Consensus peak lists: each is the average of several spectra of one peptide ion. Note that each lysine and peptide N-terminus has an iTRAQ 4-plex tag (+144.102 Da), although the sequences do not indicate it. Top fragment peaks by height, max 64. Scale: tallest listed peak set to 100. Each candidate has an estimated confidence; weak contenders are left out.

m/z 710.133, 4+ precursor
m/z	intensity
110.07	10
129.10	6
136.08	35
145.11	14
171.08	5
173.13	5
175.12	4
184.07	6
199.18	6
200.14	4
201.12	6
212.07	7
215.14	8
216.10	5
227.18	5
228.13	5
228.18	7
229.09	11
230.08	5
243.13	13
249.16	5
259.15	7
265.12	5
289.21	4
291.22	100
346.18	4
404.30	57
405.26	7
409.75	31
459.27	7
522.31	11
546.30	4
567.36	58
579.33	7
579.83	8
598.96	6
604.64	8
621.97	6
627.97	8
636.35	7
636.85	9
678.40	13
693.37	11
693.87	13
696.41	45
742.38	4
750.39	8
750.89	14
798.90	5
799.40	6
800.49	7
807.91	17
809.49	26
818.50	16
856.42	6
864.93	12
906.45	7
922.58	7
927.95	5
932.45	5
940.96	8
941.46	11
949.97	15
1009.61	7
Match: NSLSKPQNNNNNNTSLLEYIK
P(correct): 0.99
Other contenders: n/a
Calculated mass: 2836.5045 Da
Fragment ions: {"y1": 291.22, "y2": 404.30, "y3": 567.36, "y4": 696.41, "y5": 809.49, "y6": 922.58, "y7": 1009.61, "b1": 259.15, "b2": 346.18, "b3": 459.27, "b4": 546.30, "b5": 818.50, "b5(2+)": 409.75, "b7(2+)": 522.31, "b8(2+)": 579.33, "b9(2+)": 636.35, "b10(2+)": 693.37, "b11(2+)": 750.39, "y4-H2O": 678.40, "b5-H2O": 800.49, "b12-NH3(2+)": 798.90, "b14-NH3(2+)": 906.45, "b15-NH3(2+)": 949.97, "int SL-CO": 173.13, "int LL-CO": 199.18, "int SL": 201.12, "int LE-CO": 215.14, "int NT": 216.10, "int LL": 227.18, "int NN": 229.09, "int LE": 243.13, "imm. Y": 136.08, "intact tag": 145.11, "b8(2+) 13C": 579.83, "b9(2+) 13C": 636.85, "b10(2+) 13C": 693.87, "b11(2+) 13C": 750.89, "b12-NH3(2+) 13C": 799.40}

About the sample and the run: The sample material stems from Plasmodium falciparum. Fragmented by HCD.